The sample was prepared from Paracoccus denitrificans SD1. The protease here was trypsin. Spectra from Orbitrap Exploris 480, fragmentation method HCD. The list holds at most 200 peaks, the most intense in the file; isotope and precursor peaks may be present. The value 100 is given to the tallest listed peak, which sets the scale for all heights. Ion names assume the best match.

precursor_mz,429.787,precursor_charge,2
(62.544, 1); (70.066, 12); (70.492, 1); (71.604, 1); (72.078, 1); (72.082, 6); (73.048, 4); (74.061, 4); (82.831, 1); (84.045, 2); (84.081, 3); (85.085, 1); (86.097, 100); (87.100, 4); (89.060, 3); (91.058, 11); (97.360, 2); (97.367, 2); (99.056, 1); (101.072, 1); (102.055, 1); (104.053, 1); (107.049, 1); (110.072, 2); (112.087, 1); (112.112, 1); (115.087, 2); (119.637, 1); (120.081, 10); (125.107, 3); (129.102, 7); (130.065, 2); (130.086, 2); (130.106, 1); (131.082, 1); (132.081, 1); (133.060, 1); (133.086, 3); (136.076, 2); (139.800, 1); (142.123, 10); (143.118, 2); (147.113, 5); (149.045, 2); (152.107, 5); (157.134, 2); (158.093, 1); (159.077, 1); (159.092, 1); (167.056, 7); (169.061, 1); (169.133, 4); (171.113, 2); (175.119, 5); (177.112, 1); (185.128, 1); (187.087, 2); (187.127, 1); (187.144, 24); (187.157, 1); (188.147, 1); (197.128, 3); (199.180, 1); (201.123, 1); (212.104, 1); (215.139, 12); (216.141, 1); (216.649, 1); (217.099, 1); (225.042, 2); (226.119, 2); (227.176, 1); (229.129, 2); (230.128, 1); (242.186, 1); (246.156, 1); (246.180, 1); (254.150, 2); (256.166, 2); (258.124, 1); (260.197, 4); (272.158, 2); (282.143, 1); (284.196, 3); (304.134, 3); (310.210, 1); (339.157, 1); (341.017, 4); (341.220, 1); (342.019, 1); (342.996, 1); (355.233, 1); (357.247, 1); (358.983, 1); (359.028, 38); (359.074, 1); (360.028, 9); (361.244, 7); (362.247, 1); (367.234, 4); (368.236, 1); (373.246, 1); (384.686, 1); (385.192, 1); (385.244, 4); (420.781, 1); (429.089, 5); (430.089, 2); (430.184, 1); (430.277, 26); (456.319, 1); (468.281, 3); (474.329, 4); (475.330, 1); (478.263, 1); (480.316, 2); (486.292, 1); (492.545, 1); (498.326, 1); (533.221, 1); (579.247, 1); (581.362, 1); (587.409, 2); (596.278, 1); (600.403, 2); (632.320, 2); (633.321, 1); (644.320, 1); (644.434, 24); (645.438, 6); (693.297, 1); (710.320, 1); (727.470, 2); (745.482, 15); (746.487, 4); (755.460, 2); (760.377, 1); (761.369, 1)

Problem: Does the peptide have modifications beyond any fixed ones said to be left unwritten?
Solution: None to report.

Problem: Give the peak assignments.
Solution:
- 74.061: immonium T
- 84.081: immonium K-NH3
- 85.085: immonium K-NH3 iso1
- 86.097: immonium L/I
- 87.100: immonium L/I iso1
- 129.102: y1-H2O
- 130.086: y1-NH3
- 130.106: y1-H2O iso1
- 131.082: int TG-CO
- 143.118: int GL-CO
- 147.113: y1
- 159.077: int TG
- 171.113: int GL
- 187.144: a2
- 188.147: a2 iso1
- 197.128: b2-H2O
- 199.180: int LL-CO
- 215.139: b2
- 216.141: b2 iso1
- 227.176: int LL
- 242.186: y2-H2O
- 254.150: b3-H2O
- 260.197: y2
- 272.158: b3
- 284.196: int GLL
- 357.247: a4
- 361.244: y3
- 362.247: y3 iso1
- 367.234: b4-H2O
- 368.236: b4-H2O iso1
- 373.246: y7^2+
- 385.244: b4
- 420.781: precursor-H2O^2+
- 456.319: y4-H2O
- 474.329: y4
- 475.330: y4 iso1
- 480.316: b5-H2O
- 498.326: b5
- 581.362: b6-H2O
- 587.409: y5
- 644.434: y6
- 645.438: y6 iso1
- 727.470: y7-H2O
- 745.482: y7
- 746.487: y7 iso1

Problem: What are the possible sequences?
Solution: LTGLLTLK (confidence 99%)